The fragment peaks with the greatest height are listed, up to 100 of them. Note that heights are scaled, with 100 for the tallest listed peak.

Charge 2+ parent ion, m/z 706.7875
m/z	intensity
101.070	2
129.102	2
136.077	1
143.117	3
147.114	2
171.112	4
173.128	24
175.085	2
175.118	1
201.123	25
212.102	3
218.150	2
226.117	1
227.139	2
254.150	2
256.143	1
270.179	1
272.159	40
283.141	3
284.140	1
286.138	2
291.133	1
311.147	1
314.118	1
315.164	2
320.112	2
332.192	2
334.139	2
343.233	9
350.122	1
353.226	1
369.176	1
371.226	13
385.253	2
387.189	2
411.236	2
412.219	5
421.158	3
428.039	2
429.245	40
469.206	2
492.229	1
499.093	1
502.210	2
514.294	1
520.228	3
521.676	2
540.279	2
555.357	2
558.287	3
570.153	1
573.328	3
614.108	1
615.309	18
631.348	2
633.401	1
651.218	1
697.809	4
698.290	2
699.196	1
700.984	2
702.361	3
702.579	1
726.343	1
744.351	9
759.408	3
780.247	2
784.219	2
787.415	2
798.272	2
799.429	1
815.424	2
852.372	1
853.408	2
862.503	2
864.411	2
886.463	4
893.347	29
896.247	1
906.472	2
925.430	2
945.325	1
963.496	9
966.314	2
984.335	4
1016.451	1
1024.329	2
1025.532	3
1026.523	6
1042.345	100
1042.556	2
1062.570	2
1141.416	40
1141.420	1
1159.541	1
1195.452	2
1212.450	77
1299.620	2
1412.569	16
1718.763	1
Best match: TVAVC(mmts)C(mmts)EGEPNAK
Match confidence: 0.99
Lower-ranked matches: none close
Chemical formula: C55H93N15O20S4 | Calculated monoisotopic mass: 1411.5604 Da | Precursor mass error: +0.0 ppm | Intensity explained: 81% | Bond coverage: 11 of 12 | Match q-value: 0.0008 | Source protein: 3-methylcrotonyl-CoA carboxylase, putative (Tb08.10K10.840, Q57YQ4) | Protein's organism: Trypanosoma brucei | Precursor neutral mass: 1411.560 Da | Stretches of unproven order: T1-V2
Interpreted peaks: y1-H2O at 129.102, VA-CO internal at 143.117, y1 at 147.114, VA internal at 171.112, a2 at 173.128, b2 at 201.123, PN internal at 212.102, y2 at 218.150, b3-H2O at 254.150, VAV internal at 270.179, b3 at 272.159, PNA internal at 283.141, y3-NH3 at 315.164, AVC(mmts) internal at 320.112, y3 at 332.192, a4 at 343.233, b4 at 371.226, y4-H2O at 411.236, y4-NH3 at 412.219, y4 at 429.245, a5 at 492.229, b5-H2O at 502.210, b5 at 520.228, y9 2+ at 521.676, y5-H2O at 540.279, y5 at 558.287, y6 at 615.309, b6-H2O at 651.218, y7-H2O at 726.343, y7 at 744.351, b7-H2O at 780.247, b7 at 798.272, y8 at 893.347, b9-H2O at 966.314, b9 at 984.335, y9-H2O at 1024.329, y9 at 1042.345, y10 at 1141.416, y11 at 1212.450, precursor at 1412.569
Probable second peptide in the scan: YSTVGFQASNLAR [z=2] - y1 at 175.118, y6 at 631.348, y7 at 759.408, y8 at 906.472, y9 at 963.496, y10 at 1062.570

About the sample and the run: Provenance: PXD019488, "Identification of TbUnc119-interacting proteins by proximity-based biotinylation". Species: Trypanosoma brucei. Sample details: strain: procyclic form; material: cells; genotype: N-terminal BioID2 fusion of TbUnc119 (3HA-BioID2-TbUnc119), cumate-inducible; treatment: proximity biotinylation bait: TbUnc119; extract: streptavidin affinity-purified biotinylated proteins, on-bead trypsin digest. enzyme=trypsin. The spectra were recorded on TripleTOF 5600.